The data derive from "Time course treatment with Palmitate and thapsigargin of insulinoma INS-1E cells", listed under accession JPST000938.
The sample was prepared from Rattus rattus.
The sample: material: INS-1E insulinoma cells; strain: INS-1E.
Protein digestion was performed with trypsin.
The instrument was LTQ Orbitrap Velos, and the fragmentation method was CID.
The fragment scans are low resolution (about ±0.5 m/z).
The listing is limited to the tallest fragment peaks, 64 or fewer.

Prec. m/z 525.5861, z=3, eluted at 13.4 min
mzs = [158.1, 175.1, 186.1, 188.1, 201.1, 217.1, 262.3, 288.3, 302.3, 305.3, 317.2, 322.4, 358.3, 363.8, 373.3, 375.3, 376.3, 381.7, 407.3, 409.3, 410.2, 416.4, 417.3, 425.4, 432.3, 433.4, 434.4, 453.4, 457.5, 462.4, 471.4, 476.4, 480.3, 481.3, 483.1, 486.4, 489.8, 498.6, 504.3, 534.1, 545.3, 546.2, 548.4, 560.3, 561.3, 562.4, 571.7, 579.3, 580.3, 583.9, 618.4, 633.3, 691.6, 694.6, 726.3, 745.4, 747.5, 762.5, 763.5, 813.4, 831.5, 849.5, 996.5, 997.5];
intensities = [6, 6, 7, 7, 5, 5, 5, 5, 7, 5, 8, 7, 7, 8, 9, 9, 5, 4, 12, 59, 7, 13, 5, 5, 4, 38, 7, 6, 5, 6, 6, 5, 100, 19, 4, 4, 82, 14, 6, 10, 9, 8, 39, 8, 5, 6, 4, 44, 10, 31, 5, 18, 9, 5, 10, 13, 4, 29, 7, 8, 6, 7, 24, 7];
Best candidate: (itraq8)-QAEESM(ox)VASM(ox)R (99%)
Mods: an iTRAQ 8-plex tag on the N-terminus, oxidation on M6 and oxidation on M10 | Chemical formula: C55[13C]7H107N18[15N]O24S2 | Calculated mass: 1573.7383 Da | Mass error: -1.2 ppm | Explained intensity: 75% | Bonds covered: 9 of 10 | Observed mass: 1573.736 Da
Peak identities: y1-NH3 158.1, y1 175.1, y6++ 363.8, y7++ 407.3, y3 409.3, y3 M+1 410.2, b5-H2O++ 416.4, b5++ 425.4, b1 433.4, b1 M+1 434.4, a2 476.4, y4 480.3, y4 M+1 481.3, b2-H2O 486.4, b6-H2O++ 489.8, b2 504.3, b7++ 548.4, y10++ 571.7, y5 579.3, y5 M+1 580.3, b8++ 583.9, b3 633.3, y6 726.3, b4-NH3 745.4, b4 762.5, b4 M+1 763.5, y7 813.4, b5-H2O 831.5, b5 849.5, b6 996.5, b6 M+1 997.5